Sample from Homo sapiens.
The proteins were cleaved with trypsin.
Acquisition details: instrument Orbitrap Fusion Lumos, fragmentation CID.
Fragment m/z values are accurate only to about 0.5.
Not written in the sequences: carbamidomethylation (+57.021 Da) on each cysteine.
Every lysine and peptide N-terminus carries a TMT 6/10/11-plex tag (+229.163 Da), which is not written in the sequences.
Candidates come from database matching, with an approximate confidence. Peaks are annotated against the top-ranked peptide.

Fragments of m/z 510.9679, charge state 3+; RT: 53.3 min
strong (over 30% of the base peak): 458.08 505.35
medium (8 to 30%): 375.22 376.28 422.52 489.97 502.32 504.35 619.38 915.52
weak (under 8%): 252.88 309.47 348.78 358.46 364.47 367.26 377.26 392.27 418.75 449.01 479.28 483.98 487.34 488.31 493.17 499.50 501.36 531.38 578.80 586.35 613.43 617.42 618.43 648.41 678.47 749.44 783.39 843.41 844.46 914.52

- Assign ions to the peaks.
    376.28 y1
  504.35 y2
  617.42 y3
  586.35 b3
  843.41 b5
  422.52 b5²⁺
  914.52 b6
  458.08 b6²⁺
  487.34 y2-NH3
  377.26 y1 isotope

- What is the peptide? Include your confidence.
  DIQEQALQK
Confidence: 0.99
Next best: nothing close

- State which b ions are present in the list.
  b3, b5 and b6.

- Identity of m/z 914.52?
  m/z 914.52 is identified as b6, representing the first 6 residues (DIQEQA), charge 1+.

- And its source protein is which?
  Histone acetyltransferase KAT6A (KAT6A, Q92794), residues 487 to 495.

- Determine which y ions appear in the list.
  y1, y2 and y3.